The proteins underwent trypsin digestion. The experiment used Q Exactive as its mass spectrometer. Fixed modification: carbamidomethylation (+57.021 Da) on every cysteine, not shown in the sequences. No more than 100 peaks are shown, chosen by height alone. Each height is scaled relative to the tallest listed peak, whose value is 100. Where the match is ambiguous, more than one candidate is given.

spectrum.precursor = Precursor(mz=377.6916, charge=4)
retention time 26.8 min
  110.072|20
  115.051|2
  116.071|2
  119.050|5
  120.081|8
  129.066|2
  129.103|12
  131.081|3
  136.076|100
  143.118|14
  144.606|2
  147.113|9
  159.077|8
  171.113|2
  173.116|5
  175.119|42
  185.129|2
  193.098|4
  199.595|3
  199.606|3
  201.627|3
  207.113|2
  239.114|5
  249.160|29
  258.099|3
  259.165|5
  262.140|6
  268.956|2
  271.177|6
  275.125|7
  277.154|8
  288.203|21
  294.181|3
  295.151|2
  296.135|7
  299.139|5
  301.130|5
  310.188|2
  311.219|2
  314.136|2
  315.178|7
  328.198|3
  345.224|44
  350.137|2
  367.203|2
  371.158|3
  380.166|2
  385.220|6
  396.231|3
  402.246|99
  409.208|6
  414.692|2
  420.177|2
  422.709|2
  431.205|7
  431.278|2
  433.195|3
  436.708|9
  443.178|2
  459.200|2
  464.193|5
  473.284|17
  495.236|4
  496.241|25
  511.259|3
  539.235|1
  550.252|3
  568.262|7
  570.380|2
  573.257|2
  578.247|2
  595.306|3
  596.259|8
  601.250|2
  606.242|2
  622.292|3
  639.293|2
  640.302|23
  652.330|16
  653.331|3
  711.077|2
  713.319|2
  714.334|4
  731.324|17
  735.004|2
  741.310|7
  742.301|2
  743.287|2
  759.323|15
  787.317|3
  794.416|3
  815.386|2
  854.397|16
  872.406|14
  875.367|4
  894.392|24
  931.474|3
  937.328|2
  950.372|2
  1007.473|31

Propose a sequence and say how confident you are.
IYYHHTGYAGGIR (0.99)

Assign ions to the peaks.
* 110.072 = immonium H
* 115.051 = int(GG)
* 129.066 = int(AG)
* 136.076 = immonium Y
* 143.118 = int(GI-CO)
* 144.606 = y2 2+
* 171.113 = int(GI)
* 173.116 = y3 2+
* 175.119 = y1
* 201.627 = y4 2+
* 239.114 = int(HT)
* 249.160 = a2
* 271.177 = y2-NH3
* 275.125 = int(HH)
* 277.154 = b2
* 288.203 = y2
* 296.135 = int(HTG)
* 301.130 = int(YH)
* 328.198 = y3-NH3
* 345.224 = y3
* 385.220 = y4-NH3
* 402.246 = y4
* 433.195 = int(HHTG)
* 436.708 = b7 2+
* 459.200 = int(HTGY)
* 464.193 = int(YYH)
* 473.284 = y5
* 539.235 = int(YHHT)
* 573.257 = b10-H2O 2+
* 601.250 = int(YYHH)
* 714.334 = b5
* 794.416 = y8
* 815.386 = b6
* 854.397 = b7-H2O
* 872.406 = b7
* 931.474 = y9
Apparently also in the isolation window: TGVSFDK, charge 2, m/z 377.19; its peaks: y1 147.113, b2 159.077, y2 262.140, y3 409.208, y4 496.241, y5 595.306, y6 652.330